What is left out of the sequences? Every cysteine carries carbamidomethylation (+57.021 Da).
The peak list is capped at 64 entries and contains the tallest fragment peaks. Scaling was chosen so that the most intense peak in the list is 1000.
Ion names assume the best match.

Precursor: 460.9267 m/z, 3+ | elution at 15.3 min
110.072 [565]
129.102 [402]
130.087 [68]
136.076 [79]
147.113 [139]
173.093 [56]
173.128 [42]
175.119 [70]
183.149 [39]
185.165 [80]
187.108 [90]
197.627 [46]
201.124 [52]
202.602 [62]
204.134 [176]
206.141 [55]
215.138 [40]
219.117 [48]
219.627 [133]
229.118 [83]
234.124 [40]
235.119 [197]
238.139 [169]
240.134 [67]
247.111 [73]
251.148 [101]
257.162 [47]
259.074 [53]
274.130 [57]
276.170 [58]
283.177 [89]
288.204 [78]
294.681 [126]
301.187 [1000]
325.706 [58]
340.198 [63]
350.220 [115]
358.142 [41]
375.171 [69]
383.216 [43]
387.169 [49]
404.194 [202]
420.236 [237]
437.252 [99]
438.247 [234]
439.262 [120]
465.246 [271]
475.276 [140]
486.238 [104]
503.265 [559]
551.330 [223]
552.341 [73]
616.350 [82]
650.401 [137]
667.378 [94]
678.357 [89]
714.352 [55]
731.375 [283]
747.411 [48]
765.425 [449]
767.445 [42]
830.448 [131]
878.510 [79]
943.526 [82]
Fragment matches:
ion	m/z
imm H	110.072
y1-H2O	129.102
y1-NH3	130.087
y1	147.113
y2-NH3	187.108
internal ID-CO	201.124
b3^2	202.602
y2	204.134
internal M(+15.99)V-CO	219.117
y4^2	219.627
internal ID	229.118
internal HP	235.119
b2-NH3	240.134
internal M(+15.99)V	247.111
internal LH	251.148
b2	257.162
y5^2	276.170
y3-H2O	283.177
y3	301.187
y6^2	325.706
b3-CH4SO	340.198
internal VLH	350.220
internal QM(+15.99)V	375.171
y7^2	383.216
b3-NH3	387.169
b3	404.194
y4-H2O	420.236
y4	438.247
internal DVLH	465.246
b4-NH3	486.238
b4	503.265
y5	551.330
b5	616.350
y6	650.401
b6-CH4SO	667.378
b6-NH3	714.352
b6	731.375
y7-H2O	747.411
y7	765.425
b7	830.448
y8	878.510
b8	943.526
Suggested sequence: KQM(+15.99)VIDVLHPGK
ID confidence: confident
Runners-up: none found
Theoretical neutral mass: 1379.7595 Da | Matched intensity: 81% | Bonds covered: 10 of 11 | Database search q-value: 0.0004

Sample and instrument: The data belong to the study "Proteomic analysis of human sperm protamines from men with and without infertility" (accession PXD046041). Sample source (organism): Homo sapiens. The sample: material: sperm; extract: acid-extracted protamines, gel bands of protamine 1 and 2. Digestion was done with trypsin. Data were collected on Orbitrap Fusion Lumos.